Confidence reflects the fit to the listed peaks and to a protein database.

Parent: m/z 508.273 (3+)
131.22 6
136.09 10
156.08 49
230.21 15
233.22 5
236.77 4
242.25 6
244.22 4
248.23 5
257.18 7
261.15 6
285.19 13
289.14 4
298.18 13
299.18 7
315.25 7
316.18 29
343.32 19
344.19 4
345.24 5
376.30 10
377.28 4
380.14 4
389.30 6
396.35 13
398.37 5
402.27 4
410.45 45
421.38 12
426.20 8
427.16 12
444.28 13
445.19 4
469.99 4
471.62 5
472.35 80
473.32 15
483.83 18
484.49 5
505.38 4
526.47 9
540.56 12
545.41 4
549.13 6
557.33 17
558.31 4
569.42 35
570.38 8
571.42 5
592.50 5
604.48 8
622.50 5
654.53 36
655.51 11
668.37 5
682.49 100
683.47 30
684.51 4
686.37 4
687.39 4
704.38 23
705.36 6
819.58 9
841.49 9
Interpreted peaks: 156.08 y(1) +H, 316.18 y(2) +C[Carbamidomethyl], 444.28 y(3) +Q, 557.33 y(4) +L, 704.38 y(5) +F, 841.49 y(6) +H, 421.38 y(6)^2, 526.47 y(8)^2 +PL, 343.32 b(1) +[TMT6plex]-L, 472.35 b(2) +E, 569.42 b(3) +P, 285.19 b(3)^2, 682.49 b(4) +L, 819.58 b(5) +H, 410.45 b(5)^2, 483.83 b(6)^2 +F, 540.56 b(7)^2 +L, 604.48 b(8)^2 +Q, 298.18 y(2)-H2O, 426.20 y(3)-H2O, 427.16 y(3)-NH3, 687.39 y(5)-NH3, 315.25 a(1), 654.53 a(4), 445.19 y(3) isotope, 473.32 b(2) isotope, 558.31 y(4) isotope, 570.38 b(3) isotope, 683.47 b(4) isotope, 705.36 y(5) isotope
Candidate: [TMT6plex]-LEPLHFLQC[Carbamidomethyl]H
Probability correct: 0.99
Modified residues: a TMT 6/10/11-plex tag on the N-terminus and carbamidomethylation on C9; Chemical formula: C67[13C]4H108N17[15N]O17S; Source protein: Leucine-rich repeat and WD repeat-containing protein 1 (LRWD1, Q9UFC0); Location: 273-282; Taxon: Homo sapiens; Stretches of unproven order: none

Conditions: Material from Homo sapiens was analysed. The protease used was trypsin. Spectra were acquired by HCD fragmentation; the instrument was Orbitrap Fusion. Fragment masses are of low resolution, good to about 0.5 m/z.